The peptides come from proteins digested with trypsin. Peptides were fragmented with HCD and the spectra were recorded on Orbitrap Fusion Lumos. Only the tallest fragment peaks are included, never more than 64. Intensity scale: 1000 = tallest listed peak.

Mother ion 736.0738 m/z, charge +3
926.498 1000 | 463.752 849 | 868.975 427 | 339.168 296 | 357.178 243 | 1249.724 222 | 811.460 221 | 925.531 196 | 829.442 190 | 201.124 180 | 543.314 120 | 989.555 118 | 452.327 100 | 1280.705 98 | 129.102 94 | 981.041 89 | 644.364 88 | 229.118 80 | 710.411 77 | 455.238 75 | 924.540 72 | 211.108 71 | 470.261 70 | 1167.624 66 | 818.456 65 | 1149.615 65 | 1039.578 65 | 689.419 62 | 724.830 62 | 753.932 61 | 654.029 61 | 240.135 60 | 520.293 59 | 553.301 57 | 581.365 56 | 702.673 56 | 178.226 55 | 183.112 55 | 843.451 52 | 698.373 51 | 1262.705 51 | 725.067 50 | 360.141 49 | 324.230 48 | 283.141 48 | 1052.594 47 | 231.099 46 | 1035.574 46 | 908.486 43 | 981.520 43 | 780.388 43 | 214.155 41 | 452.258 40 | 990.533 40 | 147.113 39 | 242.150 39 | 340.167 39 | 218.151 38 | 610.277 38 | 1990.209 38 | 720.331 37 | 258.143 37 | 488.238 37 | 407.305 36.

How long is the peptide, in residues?
Peptide length = 20 residues.

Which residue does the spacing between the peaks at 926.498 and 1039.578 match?
The residue mass of leucine or isoleucine (L/I) is 113.084, which matches the gap of 113.080.

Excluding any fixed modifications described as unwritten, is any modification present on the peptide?
No, none to report.

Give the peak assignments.
m/z 147.113: y(1) +K
m/z 218.151: y(2) +A
m/z 543.314: y(5) +PEV
m/z 644.364: y(6) +T
m/z 829.442: y(8) +GQ
m/z 926.498: y(9) +P
m/z 463.752: y(9)^2
m/z 1039.578: y(10) +L
m/z 520.293: y(10)^2
m/z 1249.724: y(12) +PL
m/z 689.419: y(13)^2 +K
m/z 753.932: y(14)^2 +E
m/z 818.456: y(15)^2 +E
m/z 868.975: y(16)^2 +T
m/z 925.531: y(17)^2 +I
m/z 989.555: y(18)^2 +Q
m/z 229.118: b(2) +EV
m/z 357.178: b(3) +Q
m/z 470.261: b(4) +I
m/z 1167.624: b(10)
m/z 1280.705: b(11) +L
m/z 129.102: y(1)-18
m/z 908.486: y(9)-18
m/z 455.238: y(9)-17^2
m/z 981.041: y(18)-17^2
m/z 211.108: b(2)-18
m/z 339.168: b(3)-18
m/z 452.258: b(4)-18
m/z 553.301: b(5)-18
m/z 1149.615: b(10)-18
m/z 1262.705: b(11)-18
m/z 201.124: a(2)
m/z 214.155: internal QI-28
m/z 231.099: internal TE
m/z 240.135: internal EK-18
m/z 242.150: internal QI
m/z 258.143: internal EK
m/z 283.141: internal PGQ
m/z 324.230: internal PLL
m/z 360.141: internal TEE
m/z 452.327: internal KPLL
m/z 488.238: internal TEEK

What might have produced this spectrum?
1) EVQITEEKPLLPGQTPEVAK | 0.99

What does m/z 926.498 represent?
m/z 926.498: y(9), the last 9 residues (PGQTPEVAK), charge 1+.

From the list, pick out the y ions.
y1, y2, y5, y6, y8, y9, y10, y12, y13, y14, y15, y16, y17 and y18.